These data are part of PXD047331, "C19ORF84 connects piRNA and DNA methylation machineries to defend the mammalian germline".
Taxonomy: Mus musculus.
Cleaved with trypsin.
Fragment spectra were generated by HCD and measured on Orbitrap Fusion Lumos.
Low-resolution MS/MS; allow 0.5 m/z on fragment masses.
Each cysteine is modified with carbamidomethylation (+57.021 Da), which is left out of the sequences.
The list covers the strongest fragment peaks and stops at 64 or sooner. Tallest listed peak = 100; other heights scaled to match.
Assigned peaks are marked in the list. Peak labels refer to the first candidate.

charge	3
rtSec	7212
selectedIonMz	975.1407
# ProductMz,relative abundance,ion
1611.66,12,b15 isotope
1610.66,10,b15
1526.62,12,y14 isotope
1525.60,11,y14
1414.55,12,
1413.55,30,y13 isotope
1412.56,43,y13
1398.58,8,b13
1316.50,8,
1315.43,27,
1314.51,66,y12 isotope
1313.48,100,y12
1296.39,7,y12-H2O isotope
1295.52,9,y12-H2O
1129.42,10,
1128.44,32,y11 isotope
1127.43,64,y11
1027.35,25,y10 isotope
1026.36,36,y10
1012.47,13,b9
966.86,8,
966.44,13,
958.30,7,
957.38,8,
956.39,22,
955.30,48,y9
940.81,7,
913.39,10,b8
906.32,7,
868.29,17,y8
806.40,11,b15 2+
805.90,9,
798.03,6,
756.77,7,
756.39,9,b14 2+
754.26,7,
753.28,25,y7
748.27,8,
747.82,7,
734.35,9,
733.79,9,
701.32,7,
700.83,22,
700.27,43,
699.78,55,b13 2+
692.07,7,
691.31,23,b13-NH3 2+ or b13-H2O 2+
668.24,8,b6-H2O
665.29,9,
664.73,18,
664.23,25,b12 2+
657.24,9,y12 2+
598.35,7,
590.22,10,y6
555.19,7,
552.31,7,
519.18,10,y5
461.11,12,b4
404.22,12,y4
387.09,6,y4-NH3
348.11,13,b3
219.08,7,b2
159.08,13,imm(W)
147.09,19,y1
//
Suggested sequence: AM(ox)ELKPLNVSNNALVWTASDYADGEAK 0.99
Formula: C127H199N33O44S | Monoisotopic mass: 2922.4069 Da | Mass error: -2.3 ppm | Matched intensity: 72% | Measured neutral mass: 2922.400 Da | Stretches of unproven order: A1-M2, K5-N8, S10-N12, G24-A26